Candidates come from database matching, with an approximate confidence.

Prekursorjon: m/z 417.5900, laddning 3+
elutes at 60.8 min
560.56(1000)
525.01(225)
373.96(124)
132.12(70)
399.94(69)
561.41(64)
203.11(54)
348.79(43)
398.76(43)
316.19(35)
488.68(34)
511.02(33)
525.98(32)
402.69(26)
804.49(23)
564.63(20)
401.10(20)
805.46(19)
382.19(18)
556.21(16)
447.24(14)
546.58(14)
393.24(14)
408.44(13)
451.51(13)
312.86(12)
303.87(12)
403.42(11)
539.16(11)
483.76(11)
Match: RHVQVALPFAL
Certainty: 99%
Elemental formula: C59H95N17O13
Precursor error: +14.9 ppm
Explained intensity: 73%
Cleavages seen: 4 of 10
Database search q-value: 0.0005
Residues the ladder does not order: R1-V3, Q4-L7, P8-F9
Identified fragments: 132.12 (y1), 203.11 (y2), 393.24 (b3), 804.49 (b7), 402.69 (b7²⁺), 525.01 (b9²⁺), 560.56 (b10²⁺), 373.96 (b10³⁺)

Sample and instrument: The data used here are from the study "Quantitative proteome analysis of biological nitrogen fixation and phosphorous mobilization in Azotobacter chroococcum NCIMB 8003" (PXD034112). Cells washed in phosphate buffer, sonicated, proteins precipitated with 2D Clean-Up kit, resuspended in urea buffer; label-free LC-MS/MS on Orbitrap Fusion. Experimental condition: organism: Azotobacter chroococcum; strain: NCIMB 8003; material: cells. Protein digestion was performed with trypsin. Data were collected with CID fragmentation on Orbitrap Fusion. MS2 resolution: low (0.5 m/z tolerance).